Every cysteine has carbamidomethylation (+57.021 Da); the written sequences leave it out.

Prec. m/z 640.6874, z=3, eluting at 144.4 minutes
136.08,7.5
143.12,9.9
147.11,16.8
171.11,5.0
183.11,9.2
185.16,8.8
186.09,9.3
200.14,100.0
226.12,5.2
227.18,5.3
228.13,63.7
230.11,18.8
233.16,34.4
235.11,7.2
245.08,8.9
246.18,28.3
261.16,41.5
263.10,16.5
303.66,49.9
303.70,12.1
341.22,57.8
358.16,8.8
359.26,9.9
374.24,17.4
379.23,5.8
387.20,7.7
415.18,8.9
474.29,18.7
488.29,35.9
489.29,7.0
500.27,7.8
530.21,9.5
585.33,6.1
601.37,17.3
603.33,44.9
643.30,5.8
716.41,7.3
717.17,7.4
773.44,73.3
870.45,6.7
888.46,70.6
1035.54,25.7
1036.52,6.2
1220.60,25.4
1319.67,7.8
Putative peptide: NILFIVGGAFDGIEDIVK
P(correct): 0.99
Other candidates: none
Molecular formula: C90H142N20O26
Calculated monoisotopic mass: 1919.0404 Da
Error: -0.0 ppm
Intensity explained: 82%
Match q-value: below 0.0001
Order not shown by the fragments: N1-I2, G7-A9
Matched peaks: 200.14 a2; 773.44 y7; 888.46 y8; 228.13 b2; 341.22 b3; 603.33 y5; 261.16 internal LF; 488.29 b4; 233.16 internal LF-CO; 246.18 y2; 1035.54 y9; 1220.60 y12; 474.29 y4; 374.24 internal ILF; 601.37 b5; 147.11 y1; 263.10 internal FD; 359.26 y3; 143.12 internal GI-CO; 186.09 internal GGA; 415.18 internal DGIE; 245.08 internal ED; 358.16 internal IED; 1319.67 y13; 716.41 y6; 235.11 internal FD-CO; 870.45 y8-H2O; 585.33 y5-H2O; 227.18 internal IL; 171.11 internal GI

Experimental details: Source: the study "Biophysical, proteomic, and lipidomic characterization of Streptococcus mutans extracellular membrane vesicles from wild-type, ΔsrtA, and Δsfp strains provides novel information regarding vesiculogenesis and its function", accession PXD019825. Organism of origin: Streptococcus mutans serotype C. Bligh and Dyer protein extraction, trypsin/Lys-C digestion, nanoLC on C18 with a 260 min gradient, Q Exactive HF Orbitrap, label-free, data-dependent acquisition. Proteolysis: trypsin. Data were collected on Q Exactive HF.